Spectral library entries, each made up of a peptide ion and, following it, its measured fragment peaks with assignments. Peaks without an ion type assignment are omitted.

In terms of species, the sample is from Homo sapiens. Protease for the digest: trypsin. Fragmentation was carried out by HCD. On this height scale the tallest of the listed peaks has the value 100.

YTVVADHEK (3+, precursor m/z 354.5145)
    102.06 3% immonium E
    110.07 9% immonium H
    129.10 19% y1-H2O
    130.09 15% y1-NH3
    136.08 100% immonium Y
    147.11 13% y1
    171.15 19% internal VV-CO
    173.13 58% internal TV-CO
    183.11 7% internal TV-H2O
    199.14 4% internal VV
    201.12 15% internal TV
    237.12 13% a2
    258.15 6% y2-H2O
    267.11 7% internal HE
    276.16 4% y2
    324.13 6% internal ADH
    349.68 6% y6++
    382.14 3% internal DHE
    413.22 14% y3
    423.20 4% internal VADH
    453.17 7% internal ADHE
    528.24 6% y4
    599.28 28% y5
    698.35 34% y6
Estimated confidence: 0.99